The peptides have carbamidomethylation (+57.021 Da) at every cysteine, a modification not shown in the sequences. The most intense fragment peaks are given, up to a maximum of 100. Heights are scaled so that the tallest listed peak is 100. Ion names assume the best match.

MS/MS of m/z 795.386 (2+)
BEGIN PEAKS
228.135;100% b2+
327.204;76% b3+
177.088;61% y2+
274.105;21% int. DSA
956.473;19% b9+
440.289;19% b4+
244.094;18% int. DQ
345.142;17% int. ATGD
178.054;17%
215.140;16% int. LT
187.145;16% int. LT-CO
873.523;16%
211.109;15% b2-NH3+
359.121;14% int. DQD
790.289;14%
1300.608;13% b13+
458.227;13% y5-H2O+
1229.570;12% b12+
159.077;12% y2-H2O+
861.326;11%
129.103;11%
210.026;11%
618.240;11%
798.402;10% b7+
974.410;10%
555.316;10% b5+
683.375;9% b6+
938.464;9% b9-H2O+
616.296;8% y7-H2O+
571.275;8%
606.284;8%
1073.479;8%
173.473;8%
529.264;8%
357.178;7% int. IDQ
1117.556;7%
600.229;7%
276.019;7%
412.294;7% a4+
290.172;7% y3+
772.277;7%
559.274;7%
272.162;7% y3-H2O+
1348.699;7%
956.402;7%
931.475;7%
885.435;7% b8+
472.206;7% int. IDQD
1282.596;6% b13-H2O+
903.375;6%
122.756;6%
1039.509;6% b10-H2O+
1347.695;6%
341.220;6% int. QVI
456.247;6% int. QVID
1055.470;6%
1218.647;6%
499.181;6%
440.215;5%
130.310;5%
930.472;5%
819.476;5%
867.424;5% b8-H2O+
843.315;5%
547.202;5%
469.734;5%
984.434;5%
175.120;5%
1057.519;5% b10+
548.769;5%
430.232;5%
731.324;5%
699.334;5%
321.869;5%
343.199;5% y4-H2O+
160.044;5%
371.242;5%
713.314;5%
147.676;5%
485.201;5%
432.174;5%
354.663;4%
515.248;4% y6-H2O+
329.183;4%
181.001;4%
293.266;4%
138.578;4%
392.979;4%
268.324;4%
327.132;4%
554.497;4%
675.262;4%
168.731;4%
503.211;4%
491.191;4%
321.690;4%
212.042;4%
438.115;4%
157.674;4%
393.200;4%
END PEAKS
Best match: VQVIDQDSATGDALTG - 99%
Modifications: none
Formula: C65H108N18O28
Share of listed intensity explained: 58%
Backbone bonds with an ion: 12 of 15
Species: Kuenenia stuttgartiensis
Cleavage: one end was not made by the enzyme
Residues whose order the peaks leave open: V1-Q2, G11-D12, T15-G16

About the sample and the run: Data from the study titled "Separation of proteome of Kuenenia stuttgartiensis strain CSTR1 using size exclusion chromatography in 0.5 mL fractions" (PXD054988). Sample species: Candidatus Kuenenia stuttgartensis. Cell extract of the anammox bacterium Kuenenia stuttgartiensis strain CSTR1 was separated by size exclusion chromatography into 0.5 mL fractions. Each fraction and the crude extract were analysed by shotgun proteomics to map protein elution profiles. The sample: run type: fraction series; strain: CSTR1; material: cell extract; extract: size exclusion fraction F4 (0.5 mL); fraction: F4. Proteins were subjected to digestion with trypsin. Acquisition details: instrument Orbitrap Fusion, fragmentation HCD.